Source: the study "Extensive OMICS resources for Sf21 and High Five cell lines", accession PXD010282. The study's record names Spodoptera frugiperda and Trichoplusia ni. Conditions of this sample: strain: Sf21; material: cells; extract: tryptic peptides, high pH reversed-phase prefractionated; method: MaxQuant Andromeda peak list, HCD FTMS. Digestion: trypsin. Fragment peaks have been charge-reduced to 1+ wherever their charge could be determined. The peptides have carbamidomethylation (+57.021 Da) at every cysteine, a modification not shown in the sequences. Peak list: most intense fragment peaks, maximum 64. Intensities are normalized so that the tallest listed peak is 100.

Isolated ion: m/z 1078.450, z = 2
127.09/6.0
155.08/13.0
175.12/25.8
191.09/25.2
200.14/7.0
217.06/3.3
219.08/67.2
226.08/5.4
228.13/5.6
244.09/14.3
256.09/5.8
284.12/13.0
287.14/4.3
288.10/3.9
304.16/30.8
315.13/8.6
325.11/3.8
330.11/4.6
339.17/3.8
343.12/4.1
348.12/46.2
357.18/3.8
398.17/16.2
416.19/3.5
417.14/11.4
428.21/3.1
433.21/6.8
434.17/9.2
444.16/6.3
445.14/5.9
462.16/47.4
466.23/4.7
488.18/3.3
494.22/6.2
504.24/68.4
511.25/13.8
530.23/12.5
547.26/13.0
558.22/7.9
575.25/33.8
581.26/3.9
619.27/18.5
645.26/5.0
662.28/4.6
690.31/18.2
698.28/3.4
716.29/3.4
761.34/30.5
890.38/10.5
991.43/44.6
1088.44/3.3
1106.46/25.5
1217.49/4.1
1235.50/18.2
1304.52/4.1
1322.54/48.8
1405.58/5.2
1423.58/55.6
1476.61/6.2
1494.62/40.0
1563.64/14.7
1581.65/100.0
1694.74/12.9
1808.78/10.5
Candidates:
* M[Oxidation]AENISATSEDTEAADAEER: 99%
Molecular formula: C83H134N24O41S
Observed mass: 2154.885 Da
Order taken from the database: M1-A2
Fragment ions:
1581.65 y15
504.24 y4
219.08 b2
1423.58 y13
1322.54 y12
462.16 b4
348.12 b3
991.43 y9
1494.62 y14
575.25 b5
304.16 y2
761.34 y7
175.12 y1
1106.46 y10
191.09 a2
619.27 y5
690.31 y6
1235.50 y11
398.17 b4-CH4SO
1563.64 y15-H2O
244.09 internal EN
511.25 b5-CH4SO
547.26 a5
284.12 b3-CH4SO
155.08 b2-CH4SO
1694.74 y16
890.38 y8
1808.78 y17
315.13 internal AEN
558.22 b5-NH3
200.14 internal NI-CO
433.21 y3
444.16 b4-H2O
1476.61 y14-H2O
445.14 b4-NH3
228.13 internal NI
226.08 internal EN-H2O
1405.58 y13-H2O
645.26 b6-NH3
662.28 b6
330.11 b3-H2O
287.14 y2-NH3
1304.52 y12-H2O
1217.49 y11-H2O
339.17 internal ENI-H2O
357.18 internal ENI
716.29 b7-NH3
428.21 internal AENI